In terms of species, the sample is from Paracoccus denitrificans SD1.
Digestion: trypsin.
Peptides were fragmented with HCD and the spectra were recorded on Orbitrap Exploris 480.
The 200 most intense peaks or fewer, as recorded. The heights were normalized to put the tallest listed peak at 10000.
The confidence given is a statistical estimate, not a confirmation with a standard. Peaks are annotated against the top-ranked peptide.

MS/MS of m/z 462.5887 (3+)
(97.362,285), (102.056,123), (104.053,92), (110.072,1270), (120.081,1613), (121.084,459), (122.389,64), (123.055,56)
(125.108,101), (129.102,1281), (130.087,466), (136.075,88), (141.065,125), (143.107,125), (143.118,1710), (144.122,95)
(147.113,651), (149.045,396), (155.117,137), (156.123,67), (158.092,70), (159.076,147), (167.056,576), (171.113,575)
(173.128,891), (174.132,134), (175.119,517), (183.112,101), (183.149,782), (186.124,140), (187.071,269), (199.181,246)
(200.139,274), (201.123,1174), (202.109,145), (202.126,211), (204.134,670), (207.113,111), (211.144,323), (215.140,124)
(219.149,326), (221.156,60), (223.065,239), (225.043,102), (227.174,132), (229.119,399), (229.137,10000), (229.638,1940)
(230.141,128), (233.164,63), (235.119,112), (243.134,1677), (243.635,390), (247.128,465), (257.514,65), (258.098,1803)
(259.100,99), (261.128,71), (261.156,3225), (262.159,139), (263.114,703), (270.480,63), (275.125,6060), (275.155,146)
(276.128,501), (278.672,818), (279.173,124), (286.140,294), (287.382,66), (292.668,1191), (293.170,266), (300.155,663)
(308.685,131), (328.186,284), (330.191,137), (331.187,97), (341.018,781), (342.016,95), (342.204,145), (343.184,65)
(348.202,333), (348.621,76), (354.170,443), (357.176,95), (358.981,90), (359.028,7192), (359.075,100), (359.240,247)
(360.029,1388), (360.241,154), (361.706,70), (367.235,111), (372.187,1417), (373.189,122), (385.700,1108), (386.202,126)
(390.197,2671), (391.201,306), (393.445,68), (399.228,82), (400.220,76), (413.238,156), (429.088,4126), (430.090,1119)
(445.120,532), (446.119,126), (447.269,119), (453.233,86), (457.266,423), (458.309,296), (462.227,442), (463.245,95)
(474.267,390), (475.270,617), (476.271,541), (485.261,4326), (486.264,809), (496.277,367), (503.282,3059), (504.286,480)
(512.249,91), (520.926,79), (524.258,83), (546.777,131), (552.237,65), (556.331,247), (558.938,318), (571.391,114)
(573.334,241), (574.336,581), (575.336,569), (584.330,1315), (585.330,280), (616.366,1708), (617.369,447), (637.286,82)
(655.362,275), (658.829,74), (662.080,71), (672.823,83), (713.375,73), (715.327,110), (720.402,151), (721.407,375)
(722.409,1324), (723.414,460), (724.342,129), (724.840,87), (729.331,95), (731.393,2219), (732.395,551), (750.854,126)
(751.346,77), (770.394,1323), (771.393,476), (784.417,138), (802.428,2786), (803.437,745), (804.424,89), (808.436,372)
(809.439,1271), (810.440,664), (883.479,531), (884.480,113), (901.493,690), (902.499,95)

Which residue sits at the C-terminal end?
Lysine [K].

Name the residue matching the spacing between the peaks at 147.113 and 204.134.
Difference 57.021, in line with glycine (G) (residue mass 57.021).

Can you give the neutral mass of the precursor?
First m/z − 1.00728, then × 3: 1384.744 Da.

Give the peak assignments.
y(1) +K = 147.113, y(2) +G = 204.134, y(3) +G = 261.156, y(4) +E = 390.197, y(5) +L = 503.282, y(6) +L = 616.366, y(6)++ = 308.685, y(7) +D = 731.393, y(8) +A = 802.428, y(9) +V = 901.493, b(2) +HH = 275.125, b(4) +PL = 485.261, b(4)++ = 243.134, b(5) +V = 584.330, b(5)++ = 292.668, b(6) +A = 655.362, b(6)++ = 328.186, b(7) +D = 770.394, b(7)++ = 385.700, b(8) +L = 883.479, y(1)-H2O = 129.102, y(1)-NH3 = 130.087, y(2)-H2O = 186.124, y(4)-H2O = 372.187, y(7)-H2O = 713.375, y(8)-H2O = 784.417, b(3)-H2O = 354.170, a(2) = 247.128, a(4) = 457.266, a(5) = 556.331, internal VA-CO = 143.118, internal AD-CO = 159.076, internal VA = 171.113, internal PL-CO = 183.149, internal AD = 187.071, internal LL-CO = 199.181, internal DL-CO = 201.123, internal PL = 211.144, internal LL = 227.174, internal DL = 229.119, internal HP = 235.119, internal VAD = 286.140, internal ADL = 300.155, internal DLL = 342.204, internal HPL = 348.202, internal LEGG = 357.176, internal ADLL = 413.238, internal HPLV = 447.269, internal PLVAD = 496.277, immonium E = 102.056, immonium H = 110.072, internal VA-CO isotope = 144.122, internal DL-CO isotope = 202.126, b(4)++ isotope = 243.635, y(3) isotope = 262.159, b(2) isotope = 276.128, b(5)++ isotope = 293.170, y(4)-H2O isotope = 373.189, b(7)++ isotope = 386.202, y(4) isotope = 391.201, b(4) isotope = 486.264, y(5) isotope = 504.286, b(5) isotope = 585.330, y(6) isotope = 617.369, y(7) isotope = 732.395, b(7) isotope = 771.393, y(8) isotope = 803.437, b(8) isotope = 884.480, y(9) isotope = 902.499

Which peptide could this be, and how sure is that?
  HHPLVADLLEGGK, almost certain

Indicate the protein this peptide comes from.
Electron transfer flavoprotein-ubiquinone oxidoreductase (Pden_0425, A1AZ45), residues 281 to 293.

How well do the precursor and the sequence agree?
Calculated m/z: 462.5894; error: -1.5 ppm.

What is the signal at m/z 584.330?
Peak at m/z 584.330, assigned b(5): the first 5 residues (HHPLV), charge 1+.

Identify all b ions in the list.
b2, b4, b5, b6, b7 and b8.